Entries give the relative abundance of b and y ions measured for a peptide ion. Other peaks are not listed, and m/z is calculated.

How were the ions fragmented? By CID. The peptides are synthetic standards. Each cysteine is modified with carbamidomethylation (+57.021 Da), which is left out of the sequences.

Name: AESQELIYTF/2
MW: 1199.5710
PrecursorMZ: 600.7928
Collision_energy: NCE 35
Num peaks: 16
166.09 1 y1
201.09 8 b2
267.13 74 y2
288.12 3 b3
416.18 13 b4
430.20 674 y3
543.28 319 y4
545.22 67 b5
656.37 57 y5
658.30 373 b6
771.39 999 b7
785.41 20 y6
913.47 4 y7
934.45 86 b8
1000.50 4 y8
1035.50 96 b9

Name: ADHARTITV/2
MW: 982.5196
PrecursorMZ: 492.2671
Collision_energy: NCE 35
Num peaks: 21
187.07 14 b2
198.09 1 b4^2
219.13 186 y2
276.14 20 b5^2
295.19 2 y5^2
324.13 98 b3
326.66 62 b6^2
332.22 23 y3
383.20 221 b7^2
395.17 50 b4
399.24 999 y7^2
433.73 556 b8^2
456.75 70 y8^2
551.27 38 b5
589.37 124 y5
652.32 43 b6
660.40 253 y6
765.40 295 b7
797.46 27 y7
866.45 25 b8
912.49 1 y8

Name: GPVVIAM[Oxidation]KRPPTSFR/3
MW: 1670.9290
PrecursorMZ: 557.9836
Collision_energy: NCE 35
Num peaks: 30
175.12 29 y1
205.11 1 y3^2
254.15 102 b3
304.16 11 y5^2
322.19 13 y2
352.69 13 y6^2
353.22 76 b4
409.22 9 y3
430.74 48 y7^2
466.30 65 b5
484.79 106 b9^2
494.79 55 y8^2
510.27 33 y4
533.32 26 b10^2
537.34 413 b6
568.31 68 y9^2
603.82 330 y10^2
607.32 16 y5
632.37 12 b12^2
660.37 999 y11^2
684.37 22 b7
704.37 120 y6
709.90 839 y12^2
749.42 29 b14^2
759.43 404 y13^2
812.47 21 b8
860.47 7 y7
968.57 13 b9
988.57 6 y8
1263.72 1 b12

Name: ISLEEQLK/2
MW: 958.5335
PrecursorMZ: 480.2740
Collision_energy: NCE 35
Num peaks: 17
147.11 18 y1
201.12 247 b2
259.15 2 y4^2
260.20 21 y2
314.21 12 b3
323.67 1 y5^2
380.22 161 y6^2
388.26 36 y3
423.73 28 y7^2
443.25 61 b4
517.30 163 y4
572.29 16 b5
646.34 346 y5
700.35 20 b6
759.42 999 y6
813.44 57 b7
846.46 422 y7

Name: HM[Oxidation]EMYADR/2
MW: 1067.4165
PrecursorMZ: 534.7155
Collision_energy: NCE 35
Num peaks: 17
175.12 380 y1
273.10 62 b4^2
285.10 12 b2
290.15 625 y2
328.15 14 y5^2
354.63 92 b5^2
361.18 952 y3
390.15 48 b6^2
414.14 46 b3
447.66 534 b7^2
524.25 112 y4
545.18 12 b4
655.29 12 y5
708.25 999 b5
779.29 430 b6
894.31 787 b7
931.36 28 y7

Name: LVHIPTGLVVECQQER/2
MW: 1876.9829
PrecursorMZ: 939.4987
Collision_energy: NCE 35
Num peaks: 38
304.16 7 y2
350.22 218 b3
416.26 3 b8^2
432.22 4 y3
463.30 159 b4
515.33 2 b10^2
524.25 1 y8^2
560.28 9 y4
560.36 9 b5
579.85 1 b11^2
580.79 1 y9^2
609.30 4 y10^2
661.40 5 b6
708.35 25 y12^2
718.42 23 b7
720.31 40 y5
764.89 32 y13^2
787.92 2 b14^2
831.51 31 b8
833.42 151 y14^2
849.35 42 y6
852.44 3 b15^2
882.96 16 y15^2
930.58 58 b9
948.42 44 y7
1029.65 27 b10
1047.49 44 y8
1158.69 24 b11
1160.57 22 y9
1217.59 26 y10
1318.64 20 y11
1318.72 20 b12
1415.69 999 y12
1446.78 4 b13
1528.78 58 y13
1574.84 3 b14
1665.84 2 y14
1703.88 12 b15

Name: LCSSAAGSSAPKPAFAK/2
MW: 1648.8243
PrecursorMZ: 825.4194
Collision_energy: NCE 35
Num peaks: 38
274.12 53 b2
361.15 32 b3
365.22 76 y3
415.25 4 y8^2
436.26 25 y4
448.19 16 b4
502.28 12 y10^2
519.22 54 b5
530.79 27 y11^2
533.31 652 y5
559.27 7 b12^2
566.31 53 y12^2
590.26 68 b6
601.83 65 y13^2
643.31 29 b14^2
645.35 93 y14^2
647.28 42 b7
661.40 61 y6
734.31 49 b8
752.37 33 b16^2
758.46 988 y7
768.88 260 y16^2
829.49 39 y8
892.38 144 b10
916.53 464 y9
989.44 8 b11
1003.56 323 y10
1060.58 999 y11
1117.53 108 b12
1131.62 626 y12
1202.65 175 y13
1214.58 13 b13
1285.62 70 b14
1289.68 131 y14
1376.72 258 y15
1432.69 82 b15
1503.73 83 b16
1536.75 1 y16

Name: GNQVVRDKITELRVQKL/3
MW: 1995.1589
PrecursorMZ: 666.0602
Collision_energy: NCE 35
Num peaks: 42
244.17 27 y4^2
260.20 68 y2
300.13 77 b3
322.22 11 y5^2
378.76 46 y6^2
385.20 14 b7^2
388.26 28 y3
399.20 58 b4
443.28 32 y7^2
449.25 85 b8^2
487.32 62 y4
493.80 153 y8^2
498.27 99 b5
505.79 675 b9^2
550.35 215 y9^2
556.31 120 b10^2
614.39 331 y10^2
620.84 98 b11^2
643.42 267 y5
654.37 676 b6
677.38 13 b12^2
749.96 94 y12^2
755.43 270 b13^2
756.51 296 y6
769.40 248 b7
799.49 337 y13^2
804.96 214 b14^2
849.03 275 y14^2
868.99 999 b15^2
885.55 179 y7
897.49 427 b8
913.05 83 y15^2
933.04 296 b16^2
986.60 551 y8
1010.57 51 b9
1099.68 98 y9
1111.62 5 b10
1227.78 3 y10
1240.66 35 b11
1342.81 1 y11
1353.75 3 b12
1608.92 1 b14

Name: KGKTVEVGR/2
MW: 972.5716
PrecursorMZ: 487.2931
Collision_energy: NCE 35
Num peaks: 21
175.12 677 y1
186.12 165 b2
208.14 13 b4^2
232.14 98 y2
280.16 57 y5^2
314.22 343 b3
322.19 186 b6^2
331.21 535 y3
394.73 500 y7^2
400.24 380 b8^2
415.27 318 b4
423.25 666 y8^2
460.25 999 y4
514.33 235 b5
559.32 782 y5
643.38 473 b6
660.37 893 y6
742.45 62 b7
788.46 277 y7
799.47 233 b8
845.48 864 y8

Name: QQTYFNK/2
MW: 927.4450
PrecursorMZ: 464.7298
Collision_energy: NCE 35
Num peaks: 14
147.11 37 y1
257.12 58 b2
261.16 317 y2
286.15 4 y4^2
336.67 28 y5^2
358.17 20 b3
400.70 18 y6^2
408.22 999 y3
521.24 7 b4
571.29 446 y4
668.30 47 b5
672.34 416 y5
782.35 32 b6
800.39 28 y6